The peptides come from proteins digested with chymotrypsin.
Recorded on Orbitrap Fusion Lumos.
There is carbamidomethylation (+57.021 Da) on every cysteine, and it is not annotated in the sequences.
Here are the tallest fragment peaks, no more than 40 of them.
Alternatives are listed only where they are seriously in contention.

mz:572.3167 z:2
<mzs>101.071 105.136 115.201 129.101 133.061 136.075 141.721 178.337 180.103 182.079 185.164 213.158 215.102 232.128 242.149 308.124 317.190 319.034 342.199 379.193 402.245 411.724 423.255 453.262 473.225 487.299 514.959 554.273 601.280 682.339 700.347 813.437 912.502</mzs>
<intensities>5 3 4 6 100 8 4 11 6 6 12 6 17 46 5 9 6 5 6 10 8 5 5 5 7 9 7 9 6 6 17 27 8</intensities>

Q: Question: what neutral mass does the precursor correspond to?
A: Take the m/z, subtract 1.00728, multiply what remains by 2, and you get 1142.619 Da.

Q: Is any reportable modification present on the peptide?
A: No, nothing to report.

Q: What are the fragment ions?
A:
ion	m/z
y1	133.06
y2	232.13
b2	213.16
b6	700.35
b7	813.44
b8	912.50
y2-NH3	215.10
b5-NH3	554.27
b6-H2O	682.34
a2	185.16
internal LQ	242.15
internal ELV	342.20
internal TEEL	473.23
immonium Q	101.07

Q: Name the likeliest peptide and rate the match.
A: VLQTEELVVN
Confidence: almost certain